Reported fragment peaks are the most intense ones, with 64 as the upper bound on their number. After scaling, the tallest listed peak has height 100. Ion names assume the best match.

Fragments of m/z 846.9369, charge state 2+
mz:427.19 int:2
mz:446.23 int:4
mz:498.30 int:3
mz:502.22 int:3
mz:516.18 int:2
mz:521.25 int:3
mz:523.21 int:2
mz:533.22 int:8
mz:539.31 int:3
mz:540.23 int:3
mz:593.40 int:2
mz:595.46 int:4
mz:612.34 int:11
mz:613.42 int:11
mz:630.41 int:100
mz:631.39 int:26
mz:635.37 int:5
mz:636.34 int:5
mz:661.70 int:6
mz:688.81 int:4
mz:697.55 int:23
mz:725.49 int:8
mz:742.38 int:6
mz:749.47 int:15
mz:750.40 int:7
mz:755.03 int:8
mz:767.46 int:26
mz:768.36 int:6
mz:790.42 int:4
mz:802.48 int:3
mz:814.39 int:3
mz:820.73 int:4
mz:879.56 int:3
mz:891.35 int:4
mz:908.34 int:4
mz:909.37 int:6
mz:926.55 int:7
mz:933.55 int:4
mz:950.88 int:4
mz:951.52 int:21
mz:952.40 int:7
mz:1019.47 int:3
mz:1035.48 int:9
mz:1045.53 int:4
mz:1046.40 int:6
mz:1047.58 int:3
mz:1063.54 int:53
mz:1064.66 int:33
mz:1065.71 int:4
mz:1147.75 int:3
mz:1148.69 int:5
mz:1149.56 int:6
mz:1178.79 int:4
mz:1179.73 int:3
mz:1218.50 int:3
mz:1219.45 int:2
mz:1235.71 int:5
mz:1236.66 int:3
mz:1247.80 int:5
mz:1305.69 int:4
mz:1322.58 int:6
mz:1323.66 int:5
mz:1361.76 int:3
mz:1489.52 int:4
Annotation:
446.23  y4
533.22  y5
630.41  y6
767.46  y7
951.52  y9
1235.71  y12
1322.58  y13
697.55  y14++
755.03  y15++
790.42  y16++
742.38  b8
926.55  b10
1063.54  b11
1247.80  b13
1361.76  b14
516.18  y5-NH3
749.47  y7-H2O
933.55  y9-H2O
1305.69  y13-NH3
725.49  b8-NH3
1045.53  b11-H2O
1035.48  a11
612.34  b7-NH3 or y6-H2O
631.39  y6 isotope
768.36  y7 isotope
952.40  y9 isotope
1236.66  y12 isotope
1323.66  y13 isotope
Assignment: LADASGNLLAHPSNQGK
Match probability: 99%
Next best: none found
Chemical formula: C71H117N23O25
Mass error: +0.1 ppm
Backbone bonds with an ion: 11 of 16
Protein match: Methyl-accepting chemotaxis protein McpC (mcpC, P54576)
Location: 204-220
Measured neutral mass: 1691.859 Da
Cleavage: one end was not made by the enzyme
Order taken from the database: G6-L8, L9-A10, Q15-K17

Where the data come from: Sample origin: Bacillus subtilis subsp. subtilis str. 168. The sample: strain: 168; material: cells; medium: LB; extract: anti-FLAG affinity pull-down, in-gel tryptic digest. Protein digestion was performed with trypsin. What were the spectra measured on? Q Exactive Plus. Fragment tolerance: 0.5 m/z.